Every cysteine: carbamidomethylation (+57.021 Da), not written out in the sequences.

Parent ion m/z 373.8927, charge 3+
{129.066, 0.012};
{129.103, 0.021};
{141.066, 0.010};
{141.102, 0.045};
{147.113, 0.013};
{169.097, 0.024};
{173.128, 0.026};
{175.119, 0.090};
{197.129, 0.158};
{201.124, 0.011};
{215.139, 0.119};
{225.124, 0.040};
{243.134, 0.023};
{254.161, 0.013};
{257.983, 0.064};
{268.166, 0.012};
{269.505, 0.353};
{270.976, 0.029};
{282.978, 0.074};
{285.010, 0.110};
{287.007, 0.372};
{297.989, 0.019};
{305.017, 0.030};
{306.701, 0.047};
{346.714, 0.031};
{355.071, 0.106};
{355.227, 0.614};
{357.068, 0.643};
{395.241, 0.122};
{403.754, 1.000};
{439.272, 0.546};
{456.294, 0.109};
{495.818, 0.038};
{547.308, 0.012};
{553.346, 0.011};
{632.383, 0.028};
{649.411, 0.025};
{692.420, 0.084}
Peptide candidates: {"ELAPPRPLAR": "confident, 99%"}
Formula: C50H86N16O13
Monoisotopic mass: 1118.6560 Da
Precursor error: +0.2 ppm
Matched intensity: 65%
Bond coverage: 7 of 9
Source protein: NUAK family SNF1-like kinase 2 (NUAK2, Q9H093)
Position in protein: 526-535
Residues whose order the peaks leave open: P7-A9
Peak assignments:
141.102 AP-CO internal
169.097 AP internal
175.119 y1
215.139 a2
225.124 b2-H2O
243.134 b2
254.161 PR internal
269.505 y7(3+)
306.701 y5(2+)
346.714 y6-NH3(2+)
355.227 y6(2+)
395.241 y7-NH3(2+)
403.754 y7(2+)
439.272 y8(2+)
456.294 y4
495.818 y9(2+)
692.420 y6-NH3

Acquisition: Sample species: Homo sapiens. Dissociation method: HCD.